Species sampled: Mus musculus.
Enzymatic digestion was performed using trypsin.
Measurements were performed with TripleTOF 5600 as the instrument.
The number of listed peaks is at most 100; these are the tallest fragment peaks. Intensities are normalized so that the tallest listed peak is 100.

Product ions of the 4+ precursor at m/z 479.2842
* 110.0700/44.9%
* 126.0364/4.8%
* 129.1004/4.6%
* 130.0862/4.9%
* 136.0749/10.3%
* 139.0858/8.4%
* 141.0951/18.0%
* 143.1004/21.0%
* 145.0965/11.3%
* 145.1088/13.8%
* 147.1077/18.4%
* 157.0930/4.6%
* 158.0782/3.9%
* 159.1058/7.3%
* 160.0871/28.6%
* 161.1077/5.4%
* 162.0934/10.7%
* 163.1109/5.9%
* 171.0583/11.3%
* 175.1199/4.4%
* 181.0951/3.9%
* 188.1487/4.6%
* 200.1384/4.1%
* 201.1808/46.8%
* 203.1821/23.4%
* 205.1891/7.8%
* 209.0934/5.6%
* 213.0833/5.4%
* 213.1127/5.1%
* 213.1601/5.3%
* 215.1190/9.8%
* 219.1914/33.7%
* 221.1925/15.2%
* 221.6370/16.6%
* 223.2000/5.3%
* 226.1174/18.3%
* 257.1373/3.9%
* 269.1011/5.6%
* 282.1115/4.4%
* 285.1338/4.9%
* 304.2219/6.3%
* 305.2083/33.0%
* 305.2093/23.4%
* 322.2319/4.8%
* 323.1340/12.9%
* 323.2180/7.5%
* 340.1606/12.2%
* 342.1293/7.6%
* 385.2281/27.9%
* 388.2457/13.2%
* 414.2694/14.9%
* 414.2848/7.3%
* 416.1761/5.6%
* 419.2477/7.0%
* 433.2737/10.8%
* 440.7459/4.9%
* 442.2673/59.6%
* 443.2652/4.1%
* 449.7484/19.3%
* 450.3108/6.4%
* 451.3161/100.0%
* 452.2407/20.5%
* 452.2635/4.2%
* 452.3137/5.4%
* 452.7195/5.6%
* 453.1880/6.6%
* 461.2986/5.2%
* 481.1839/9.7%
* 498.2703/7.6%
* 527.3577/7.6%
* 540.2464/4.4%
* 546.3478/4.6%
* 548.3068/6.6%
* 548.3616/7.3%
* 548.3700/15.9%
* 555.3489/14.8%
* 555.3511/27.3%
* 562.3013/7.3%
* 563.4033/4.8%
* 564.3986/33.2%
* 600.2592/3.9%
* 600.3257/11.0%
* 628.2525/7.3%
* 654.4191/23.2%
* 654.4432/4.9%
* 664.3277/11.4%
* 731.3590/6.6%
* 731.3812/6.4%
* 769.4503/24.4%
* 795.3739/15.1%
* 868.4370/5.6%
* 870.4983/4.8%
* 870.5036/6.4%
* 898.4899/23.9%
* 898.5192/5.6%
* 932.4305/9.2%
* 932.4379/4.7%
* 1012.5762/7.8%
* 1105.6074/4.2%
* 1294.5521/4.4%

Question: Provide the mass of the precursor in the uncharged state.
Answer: 1913.108 Da, which is the difference m/z − 1.00728 multiplied by 4.

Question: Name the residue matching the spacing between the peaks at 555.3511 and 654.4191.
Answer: Subtraction gives 99.0680, which matches the residue mass of valine (V) (99.0684).

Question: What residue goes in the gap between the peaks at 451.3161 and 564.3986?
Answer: The residue matching the gap of 113.0825 is leucine or isoleucine (L/I), residue mass 113.0841.

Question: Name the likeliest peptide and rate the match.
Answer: (itraq8)-HLVDEPQNLIK(itraq8)
P(correct): 99%

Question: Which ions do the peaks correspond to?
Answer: immonium H 110.0700, b1^2+ 221.6370, whole tag 305.2093, internal PQN 340.1606, internal DEP 342.1293, b4^2+ 385.2281, a1 414.2694, b5-H2O^2+ 440.7459, b1 442.2673, b5^2+ 449.7484, y1 451.3161, b6^2+ 498.2703, a2 527.3577, b2 555.3511, b7^2+ 562.3013, y2 564.3986, b3 654.4191, b4 769.4503, a5 870.4983, b5 898.4899